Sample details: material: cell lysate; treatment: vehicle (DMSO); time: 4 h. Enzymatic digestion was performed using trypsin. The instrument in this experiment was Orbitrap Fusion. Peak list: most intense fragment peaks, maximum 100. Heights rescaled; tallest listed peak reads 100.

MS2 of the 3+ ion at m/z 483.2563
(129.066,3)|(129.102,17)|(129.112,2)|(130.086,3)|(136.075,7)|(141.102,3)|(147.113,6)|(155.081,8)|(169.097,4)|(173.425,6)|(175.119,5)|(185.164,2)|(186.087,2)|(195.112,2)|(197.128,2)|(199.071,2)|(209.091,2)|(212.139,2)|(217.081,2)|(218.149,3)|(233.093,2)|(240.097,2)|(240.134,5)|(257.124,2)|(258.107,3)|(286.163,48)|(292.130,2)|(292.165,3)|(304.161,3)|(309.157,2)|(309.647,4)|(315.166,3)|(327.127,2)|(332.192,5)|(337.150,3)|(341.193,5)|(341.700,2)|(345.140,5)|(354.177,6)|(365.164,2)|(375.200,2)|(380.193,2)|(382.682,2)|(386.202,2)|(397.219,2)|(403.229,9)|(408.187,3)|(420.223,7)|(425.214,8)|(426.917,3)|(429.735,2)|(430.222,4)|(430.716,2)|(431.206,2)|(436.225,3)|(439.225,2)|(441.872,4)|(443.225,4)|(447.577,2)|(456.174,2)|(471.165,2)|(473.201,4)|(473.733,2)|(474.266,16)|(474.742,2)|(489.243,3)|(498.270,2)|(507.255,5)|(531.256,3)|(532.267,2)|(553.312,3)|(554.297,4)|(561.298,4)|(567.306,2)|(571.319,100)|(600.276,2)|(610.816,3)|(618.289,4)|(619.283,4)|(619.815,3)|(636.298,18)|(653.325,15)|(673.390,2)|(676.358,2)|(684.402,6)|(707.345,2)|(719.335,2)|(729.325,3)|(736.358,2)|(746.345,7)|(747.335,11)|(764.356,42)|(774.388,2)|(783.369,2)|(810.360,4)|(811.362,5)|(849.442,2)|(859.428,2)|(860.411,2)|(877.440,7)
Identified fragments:
mz,ion
129.102,y1-H2O
130.086,y1-NH3
136.075,imm Y
141.102,internal-PA-CO
147.113,y1
169.097,internal-PA
186.087,internal-AN
199.071,internal-SE-H2O
217.081,internal-SE
218.149,y2
240.097,internal-EQ-H2O
240.134,internal-PAA
257.124,internal-AAN
258.107,internal-EQ
286.163,y6 2+
292.130,internal-YQ
292.165,b2
309.647,b5-H2O 2+
315.166,y3-NH3
327.127,internal-QSE-H2O
332.192,y3
345.140,internal-QSE
354.177,internal-PAAN
382.682,b6 2+
386.202,y4-NH3
403.229,y4
420.223,b3
425.214,internal-PAANA
430.222,b7-H2O 2+
439.225,b7 2+
473.201,internal-QSEQ
474.266,y5
489.243,b4-H2O
507.255,b4
554.297,y6-NH3
571.319,y6
618.289,b5-H2O
636.298,b5
684.402,y7
736.358,a6
746.345,b6-H2O
747.335,b6-NH3
764.356,b6
849.442,a7
859.428,b7-H2O
860.411,b7-NH3
877.440,b7
Ranking:
1. KYQSEQLPAANAK | 99%
Mods: none
Formula: C63H102N18O21
Error: +0.3 ppm
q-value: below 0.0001
Measured neutral mass: 1446.747 Da
Order taken from the database: K1-Y2